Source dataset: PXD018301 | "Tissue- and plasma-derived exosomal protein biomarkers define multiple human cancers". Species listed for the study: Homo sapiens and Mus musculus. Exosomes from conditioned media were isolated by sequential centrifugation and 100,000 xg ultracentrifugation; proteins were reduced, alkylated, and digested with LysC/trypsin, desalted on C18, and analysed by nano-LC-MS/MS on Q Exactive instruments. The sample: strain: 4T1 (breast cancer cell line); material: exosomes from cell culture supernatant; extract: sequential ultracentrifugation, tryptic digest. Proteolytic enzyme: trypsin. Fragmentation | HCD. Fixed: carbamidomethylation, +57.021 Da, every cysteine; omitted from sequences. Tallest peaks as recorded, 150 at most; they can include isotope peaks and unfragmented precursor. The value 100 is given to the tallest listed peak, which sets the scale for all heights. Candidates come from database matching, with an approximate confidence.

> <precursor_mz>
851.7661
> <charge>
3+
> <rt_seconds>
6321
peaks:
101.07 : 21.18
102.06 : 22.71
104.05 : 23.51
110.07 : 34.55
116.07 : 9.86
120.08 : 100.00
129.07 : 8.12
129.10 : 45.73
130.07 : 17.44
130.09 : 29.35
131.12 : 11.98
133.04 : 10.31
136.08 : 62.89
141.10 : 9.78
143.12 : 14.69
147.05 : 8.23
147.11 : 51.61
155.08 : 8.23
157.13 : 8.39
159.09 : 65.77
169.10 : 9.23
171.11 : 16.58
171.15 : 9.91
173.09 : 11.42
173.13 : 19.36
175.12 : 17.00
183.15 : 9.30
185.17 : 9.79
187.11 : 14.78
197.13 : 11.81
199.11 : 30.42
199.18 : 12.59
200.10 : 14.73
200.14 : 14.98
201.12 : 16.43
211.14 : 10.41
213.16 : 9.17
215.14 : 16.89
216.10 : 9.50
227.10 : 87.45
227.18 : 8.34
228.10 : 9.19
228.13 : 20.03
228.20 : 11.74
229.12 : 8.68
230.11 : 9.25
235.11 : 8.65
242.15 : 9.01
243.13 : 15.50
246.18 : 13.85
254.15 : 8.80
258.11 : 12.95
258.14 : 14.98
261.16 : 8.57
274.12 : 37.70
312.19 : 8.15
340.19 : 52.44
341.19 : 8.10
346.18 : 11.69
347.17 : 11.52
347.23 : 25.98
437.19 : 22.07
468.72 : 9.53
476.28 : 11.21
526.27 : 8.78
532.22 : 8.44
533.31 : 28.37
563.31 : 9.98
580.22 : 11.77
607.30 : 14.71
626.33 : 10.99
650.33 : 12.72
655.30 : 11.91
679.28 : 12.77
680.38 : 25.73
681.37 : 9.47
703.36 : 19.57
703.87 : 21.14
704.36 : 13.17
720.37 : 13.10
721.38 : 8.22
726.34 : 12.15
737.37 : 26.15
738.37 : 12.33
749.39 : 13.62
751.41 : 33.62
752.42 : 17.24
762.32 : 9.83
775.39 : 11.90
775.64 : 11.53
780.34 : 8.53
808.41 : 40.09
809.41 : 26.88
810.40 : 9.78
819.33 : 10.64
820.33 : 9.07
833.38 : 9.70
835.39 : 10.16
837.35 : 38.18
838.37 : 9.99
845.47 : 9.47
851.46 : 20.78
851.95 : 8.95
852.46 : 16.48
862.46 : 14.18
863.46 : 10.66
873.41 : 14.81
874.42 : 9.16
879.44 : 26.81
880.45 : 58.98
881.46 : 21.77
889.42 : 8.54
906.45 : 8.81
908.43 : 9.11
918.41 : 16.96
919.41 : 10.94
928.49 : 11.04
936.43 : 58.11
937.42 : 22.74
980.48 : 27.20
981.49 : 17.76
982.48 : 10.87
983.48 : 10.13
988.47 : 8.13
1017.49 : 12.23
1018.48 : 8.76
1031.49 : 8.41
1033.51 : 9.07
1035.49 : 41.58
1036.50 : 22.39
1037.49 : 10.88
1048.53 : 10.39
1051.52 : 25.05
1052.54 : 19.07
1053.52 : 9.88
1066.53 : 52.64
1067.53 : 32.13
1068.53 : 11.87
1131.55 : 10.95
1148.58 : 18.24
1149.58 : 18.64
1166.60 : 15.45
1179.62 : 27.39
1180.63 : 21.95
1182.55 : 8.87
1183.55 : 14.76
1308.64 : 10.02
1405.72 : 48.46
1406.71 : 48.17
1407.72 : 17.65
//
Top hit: FGSCQVTGVVLPELWEAFWTVK (prob. 99%)
Mods: only the fixed ones
Formula: C121H177N27O32S
Calculated monoisotopic mass: 2552.2774 Da
Mass error: -0.4 ppm
Cleavages seen: 16 of 21
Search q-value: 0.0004
Protein: Interleukin family protein (Il24, A0A7R8GUW9)
Measured neutral mass: 2552.276 Da
Residues the ladder does not order: F1-Q5, P12-E13
Annotation:
* 147.11 = y1
* 246.18 = y2
* 347.23 = y3
* 533.31 = y4
* 680.38 = y5
* 751.41 = y6
* 880.45 = y7
* 1066.53 = y8
* 1179.62 = y9
* 1405.72 = y11
* 703.36 = y11²⁺
* 580.22 = b5
* 679.28 = b6
* 780.34 = b7
* 837.35 = b8
* 936.43 = b9
* 1035.49 = b10
* 1148.58 = b11
* 129.10 = y1-H2O
* 130.09 = y1-NH3
* 1048.53 = y8-H2O
* 1166.60 = y20-NH3²⁺
* 274.12 = b3-H2O
* 762.32 = b7-H2O
* 918.41 = b9-H2O
* 1017.49 = b10-H2O
* 1131.55 = b11-NH3
* 908.43 = a9
* 173.13 = int VT-CO
* 183.15 = int LP-CO
* 185.17 = int VL-CO
* 199.11 = int PE-CO
* 200.14 = int QV-CO
* 201.12 = int VT
* 211.14 = int LP
* 213.16 = int VL
* 215.14 = int EL-CO
* 227.10 = int PE
* 228.13 = int QV
* 243.13 = int EL
* 258.14 = int VTG
* 340.19 = int LPE
* 526.27 = int PELW
* 655.30 = int PELWE
* 726.34 = int PELWEA
* 101.07 = immonium Q
* 102.06 = immonium E
* 120.08 = immonium F
* 133.04 = immonium C(cam)
* 159.09 = immonium W
* 228.10 = int PE iso1
* 341.19 = int LPE iso1
* 703.87 = y11²⁺ iso1
* 752.42 = y6 iso1
* 881.46 = y7 iso1
* 919.41 = b9-H2O iso1
* 1018.48 = b10-H2O iso1
* 1036.50 = b10 iso1
* 1067.53 = y8 iso1
* 1068.53 = y8 iso2
* 1149.58 = b11 iso1
* 1180.63 = y9 iso1
* 1406.71 = y11 iso1
* 1407.72 = y11 iso2
Another precursor seems to contribute: LCYVALDFEQEMATAASSSSLEK/3 at m/z 850.73, with b3 437.19, y5 563.31, y6 650.33, b6 720.37, y7 737.37, y8 808.41, y9 879.44, y10 980.48